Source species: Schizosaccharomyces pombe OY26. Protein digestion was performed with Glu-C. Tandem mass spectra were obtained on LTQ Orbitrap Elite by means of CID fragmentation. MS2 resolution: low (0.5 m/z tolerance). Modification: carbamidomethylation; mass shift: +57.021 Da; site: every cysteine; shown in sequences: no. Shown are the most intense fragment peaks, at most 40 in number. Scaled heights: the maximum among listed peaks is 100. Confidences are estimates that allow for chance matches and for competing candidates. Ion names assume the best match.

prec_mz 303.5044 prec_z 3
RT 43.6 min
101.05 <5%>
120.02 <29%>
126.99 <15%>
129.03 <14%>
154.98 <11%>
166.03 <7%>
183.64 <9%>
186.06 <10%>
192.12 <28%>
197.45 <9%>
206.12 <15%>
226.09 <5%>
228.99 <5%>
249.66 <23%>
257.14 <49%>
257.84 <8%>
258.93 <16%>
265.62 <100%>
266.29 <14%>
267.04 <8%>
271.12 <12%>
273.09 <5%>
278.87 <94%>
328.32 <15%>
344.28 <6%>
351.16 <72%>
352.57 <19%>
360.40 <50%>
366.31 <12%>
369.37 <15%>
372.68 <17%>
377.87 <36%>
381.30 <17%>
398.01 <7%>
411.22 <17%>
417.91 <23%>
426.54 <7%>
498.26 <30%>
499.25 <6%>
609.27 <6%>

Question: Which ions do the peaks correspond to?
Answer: [(166.03, "y1 +F"), (351.16, "y3 +GK"), (498.26, "y4 +F"), (249.66, "y4++"), (377.87, "y6++ +KQ"), (426.54, "y7++ +P"), (154.98, "b2 +GP"), (411.22, "b4 +KQ"), (206.12, "b4++"), (372.68, "b7++ +FGK"), (609.27, "y5-NH3"), (126.99, "a2"), (120.02, "immonium F"), (499.25, "y4 isotope")]

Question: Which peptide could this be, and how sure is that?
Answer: GPKQFGKF [high, 99%]

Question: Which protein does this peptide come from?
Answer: Small ribosomal subunit protein uS17A (rps1101, P0CT73), residues 145 to 152.

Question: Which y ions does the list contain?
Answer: y1, y3, y4, y6 and y7.